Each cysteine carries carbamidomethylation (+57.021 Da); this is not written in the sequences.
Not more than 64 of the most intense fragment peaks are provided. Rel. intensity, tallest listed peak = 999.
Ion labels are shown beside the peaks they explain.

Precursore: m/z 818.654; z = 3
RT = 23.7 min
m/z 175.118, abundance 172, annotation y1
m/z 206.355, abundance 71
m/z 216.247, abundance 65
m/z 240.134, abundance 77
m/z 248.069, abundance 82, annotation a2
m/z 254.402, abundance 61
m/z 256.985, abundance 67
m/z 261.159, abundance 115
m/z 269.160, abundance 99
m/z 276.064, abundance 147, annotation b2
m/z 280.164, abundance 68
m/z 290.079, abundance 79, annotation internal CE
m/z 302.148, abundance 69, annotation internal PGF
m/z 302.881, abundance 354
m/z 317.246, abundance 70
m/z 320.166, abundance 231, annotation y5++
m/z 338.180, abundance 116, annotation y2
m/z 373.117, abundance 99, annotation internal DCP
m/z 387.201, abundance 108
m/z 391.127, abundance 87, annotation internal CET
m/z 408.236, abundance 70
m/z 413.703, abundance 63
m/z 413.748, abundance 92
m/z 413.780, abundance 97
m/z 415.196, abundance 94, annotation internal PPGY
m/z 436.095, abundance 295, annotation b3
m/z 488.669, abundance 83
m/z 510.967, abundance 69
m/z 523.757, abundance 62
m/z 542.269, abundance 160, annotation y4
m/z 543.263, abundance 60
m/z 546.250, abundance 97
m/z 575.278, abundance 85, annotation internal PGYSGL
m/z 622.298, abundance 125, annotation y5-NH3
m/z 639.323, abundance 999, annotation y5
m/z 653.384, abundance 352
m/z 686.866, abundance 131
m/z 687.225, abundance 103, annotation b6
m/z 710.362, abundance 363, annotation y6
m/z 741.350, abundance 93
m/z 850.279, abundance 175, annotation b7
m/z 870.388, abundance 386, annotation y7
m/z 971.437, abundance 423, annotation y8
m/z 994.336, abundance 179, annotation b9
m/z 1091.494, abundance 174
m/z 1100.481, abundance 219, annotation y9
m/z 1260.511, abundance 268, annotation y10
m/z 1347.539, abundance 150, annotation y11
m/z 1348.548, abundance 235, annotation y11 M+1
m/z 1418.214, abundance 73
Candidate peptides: {"CDCPPGYSGLSCETCAPGFYR": "99%"}
PTMs: only the fixed ones
Elemental formula: C102H148N28O35S4
Intensity explained: 67%
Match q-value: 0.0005
From protein: Laminin subunit alpha-2 (Lama2, Q60675)
Position in protein: 1376-1396
Protein's organism: Mus musculus
Stretches of unproven order: C1-D2, P4-G6, S8-G9, G18-F19

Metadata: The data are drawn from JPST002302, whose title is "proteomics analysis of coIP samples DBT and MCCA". organism=Mus musculus. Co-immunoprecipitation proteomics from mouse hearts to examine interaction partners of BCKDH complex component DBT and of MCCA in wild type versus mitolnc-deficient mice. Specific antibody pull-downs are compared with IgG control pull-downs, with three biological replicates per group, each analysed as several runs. Proteolysis: trypsin. Note that the data were acquired on Q Exactive with HCD fragmentation.